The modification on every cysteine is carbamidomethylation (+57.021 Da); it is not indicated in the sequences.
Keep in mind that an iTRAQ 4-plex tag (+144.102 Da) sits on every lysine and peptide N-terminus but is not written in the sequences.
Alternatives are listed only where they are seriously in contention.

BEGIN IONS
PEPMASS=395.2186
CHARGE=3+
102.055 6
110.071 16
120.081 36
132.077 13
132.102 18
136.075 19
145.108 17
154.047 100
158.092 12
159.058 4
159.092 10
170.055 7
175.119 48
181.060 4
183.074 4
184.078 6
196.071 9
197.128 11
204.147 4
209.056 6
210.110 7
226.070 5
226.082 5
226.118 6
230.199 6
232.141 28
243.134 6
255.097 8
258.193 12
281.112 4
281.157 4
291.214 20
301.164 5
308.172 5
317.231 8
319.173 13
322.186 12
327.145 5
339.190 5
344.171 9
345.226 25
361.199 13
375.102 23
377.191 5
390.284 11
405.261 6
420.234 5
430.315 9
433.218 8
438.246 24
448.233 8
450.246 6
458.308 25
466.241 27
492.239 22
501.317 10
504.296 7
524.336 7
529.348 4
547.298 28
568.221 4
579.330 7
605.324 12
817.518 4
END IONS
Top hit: SSFLIMWR
How sure: 99%
Close rivals: none in contention
Modified residues: only the fixed ones; Formula: C53[13C]3H86N13[15N]O12S; Calculated monoisotopic mass: 1182.6341 Da; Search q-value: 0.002
Labelled peaks:
175.119 → y1
361.199 → y2
492.239 → y3
605.324 → y4
232.141 → b1
319.173 → b2
466.241 → b3
579.330 → b4
158.092 → y1-NH3
344.171 → y2-NH3
301.164 → b2-H2O
448.233 → b3-H2O
204.147 → a1
438.246 → a3
120.081 → imm F
159.092 → imm W
145.108 → tag ion

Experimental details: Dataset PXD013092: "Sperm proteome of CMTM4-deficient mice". The sample material stems from Mus musculus. Conditions of this sample: material: sperm; itraq mix: Cmtm4 knockout and wild type. The enzyme used for digestion was trypsin. Mass spectrometer used: Q Exactive.